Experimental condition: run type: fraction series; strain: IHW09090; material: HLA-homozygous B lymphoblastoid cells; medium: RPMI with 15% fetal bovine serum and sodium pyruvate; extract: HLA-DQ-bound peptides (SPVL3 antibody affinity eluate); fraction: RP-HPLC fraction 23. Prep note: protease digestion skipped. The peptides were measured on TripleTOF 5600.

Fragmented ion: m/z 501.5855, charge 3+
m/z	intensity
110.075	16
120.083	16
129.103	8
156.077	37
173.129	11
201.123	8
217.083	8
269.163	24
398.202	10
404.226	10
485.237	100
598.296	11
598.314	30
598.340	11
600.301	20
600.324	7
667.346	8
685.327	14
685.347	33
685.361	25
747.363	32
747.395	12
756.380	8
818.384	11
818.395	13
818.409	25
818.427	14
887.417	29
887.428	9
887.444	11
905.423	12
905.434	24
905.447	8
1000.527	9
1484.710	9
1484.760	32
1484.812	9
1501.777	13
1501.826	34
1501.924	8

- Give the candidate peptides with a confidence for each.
  DDLKGAFASLSELH (very strong)

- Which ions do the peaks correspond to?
  immonium F (120.083), y1 (156.077), internal SL-CO (173.129), internal SL (201.123), internal SE (217.083), y2 (269.163), y3 (398.202), internal KGAF (404.226), y4 (485.237), y5 (598.314), b6 (600.301), y6-H2O (667.346), y6 (685.347), y13-H2O^2 (685.361), b7 (747.363), y7 (756.380), b8 (818.409), b9-H2O (887.428), b9 (905.434), b10-H2O (1000.527)